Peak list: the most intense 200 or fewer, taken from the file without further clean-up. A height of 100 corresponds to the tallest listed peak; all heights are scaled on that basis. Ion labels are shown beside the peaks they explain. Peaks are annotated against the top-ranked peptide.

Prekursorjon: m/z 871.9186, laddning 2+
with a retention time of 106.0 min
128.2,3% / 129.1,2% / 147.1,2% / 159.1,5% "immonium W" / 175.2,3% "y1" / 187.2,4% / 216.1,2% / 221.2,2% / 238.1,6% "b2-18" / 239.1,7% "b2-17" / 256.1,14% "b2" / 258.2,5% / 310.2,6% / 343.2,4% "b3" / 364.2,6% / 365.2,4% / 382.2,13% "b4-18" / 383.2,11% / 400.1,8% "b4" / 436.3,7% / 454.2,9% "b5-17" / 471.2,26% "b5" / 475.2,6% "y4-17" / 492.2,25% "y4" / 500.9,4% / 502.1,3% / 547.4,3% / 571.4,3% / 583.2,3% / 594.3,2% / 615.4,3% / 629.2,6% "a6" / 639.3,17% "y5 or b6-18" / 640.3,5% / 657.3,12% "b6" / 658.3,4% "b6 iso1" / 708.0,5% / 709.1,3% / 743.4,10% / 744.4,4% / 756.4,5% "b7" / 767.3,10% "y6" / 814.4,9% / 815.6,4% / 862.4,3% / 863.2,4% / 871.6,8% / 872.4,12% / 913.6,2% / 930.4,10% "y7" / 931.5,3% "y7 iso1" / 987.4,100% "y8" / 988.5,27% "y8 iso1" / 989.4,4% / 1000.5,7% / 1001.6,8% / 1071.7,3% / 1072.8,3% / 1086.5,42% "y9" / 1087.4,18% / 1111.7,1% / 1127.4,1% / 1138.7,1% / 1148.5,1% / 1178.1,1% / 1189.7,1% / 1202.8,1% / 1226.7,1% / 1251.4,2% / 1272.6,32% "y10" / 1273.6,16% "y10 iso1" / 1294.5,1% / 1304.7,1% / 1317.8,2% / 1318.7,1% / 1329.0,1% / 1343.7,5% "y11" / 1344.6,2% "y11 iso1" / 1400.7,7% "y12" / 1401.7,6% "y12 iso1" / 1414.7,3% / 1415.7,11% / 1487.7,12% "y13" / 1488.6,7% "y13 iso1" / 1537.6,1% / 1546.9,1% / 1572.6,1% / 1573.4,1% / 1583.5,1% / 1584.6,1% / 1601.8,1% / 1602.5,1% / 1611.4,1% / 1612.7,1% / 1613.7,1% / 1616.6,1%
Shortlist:
- (+42.01)-VNSGAWVGYQFPGYR [likely, 65%]
Neutral mass: 1741.823 Da

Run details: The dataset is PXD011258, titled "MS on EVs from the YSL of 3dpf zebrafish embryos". The sample was sourced from Danio rerio. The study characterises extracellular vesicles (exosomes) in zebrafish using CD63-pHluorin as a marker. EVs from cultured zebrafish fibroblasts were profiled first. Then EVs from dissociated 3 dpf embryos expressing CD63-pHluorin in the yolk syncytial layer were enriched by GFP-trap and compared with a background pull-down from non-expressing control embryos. Recorded for this sample: material: extracellular vesicles. The digesting enzyme was trypsin. The peptide ions were fragmented by HCD; the mass spectrometer was LTQ Orbitrap. The fragment scans are low resolution (about ±0.5 m/z).